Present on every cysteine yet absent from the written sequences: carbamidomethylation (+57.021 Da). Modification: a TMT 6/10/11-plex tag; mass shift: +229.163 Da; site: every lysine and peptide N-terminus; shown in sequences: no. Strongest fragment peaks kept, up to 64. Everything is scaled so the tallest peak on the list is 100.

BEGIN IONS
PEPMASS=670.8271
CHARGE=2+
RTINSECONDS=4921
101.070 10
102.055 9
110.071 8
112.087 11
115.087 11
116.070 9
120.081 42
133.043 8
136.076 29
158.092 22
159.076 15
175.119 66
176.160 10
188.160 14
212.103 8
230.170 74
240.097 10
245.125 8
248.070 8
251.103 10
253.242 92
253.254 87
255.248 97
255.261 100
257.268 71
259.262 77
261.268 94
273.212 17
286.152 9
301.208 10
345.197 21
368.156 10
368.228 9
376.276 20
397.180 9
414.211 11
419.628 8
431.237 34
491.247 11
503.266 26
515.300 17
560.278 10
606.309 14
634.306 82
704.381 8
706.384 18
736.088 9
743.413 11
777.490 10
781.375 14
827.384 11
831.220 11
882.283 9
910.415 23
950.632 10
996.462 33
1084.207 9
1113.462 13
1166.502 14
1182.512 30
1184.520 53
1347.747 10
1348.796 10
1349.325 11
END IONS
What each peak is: 175.119 (y_1 +R), 431.237 (y_4 +QGA), 560.278 (y_5 +E), 996.462 (y_9), 345.197 (b_1 +D), 503.266 (b_3 +SA), 634.306 (b_4 +M), 781.375 (b_5 +F), 910.415 (b_6 +E), 158.092 (y_1-NH3), 286.152 (y_3-NH3), 606.309 (a_4), 101.070 (immonium Q), 102.055 (immonium E), 112.087 (immonium R-NH3), 120.081 (immonium F), 230.170 (intact tag)
Proposed sequence: DSAMFEQGAR
Estimated probability: 0.99
Chemical formula: C53[13C]4H90N15[15N]O19S
Monoisotopic mass: 1339.6393 Da
Bond coverage: 6 of 9
Neutral mass: 1339.640 Da
Residues the ladder does not order: S2-A3, Q7-A9

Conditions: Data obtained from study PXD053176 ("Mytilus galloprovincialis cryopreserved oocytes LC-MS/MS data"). Species of origin: Mytilus galloprovincialis. Sample details: material: oocytes; multiplexed conditions: seawater control, DMSO 1.5 M, ethylene glycol 1.5 M, each cryoprotectant with flash freezing or monitored slow freezing; fraction: 2. Proteins were subjected to digestion with trypsin. Tandem mass spectra were obtained on LTQ Orbitrap Elite.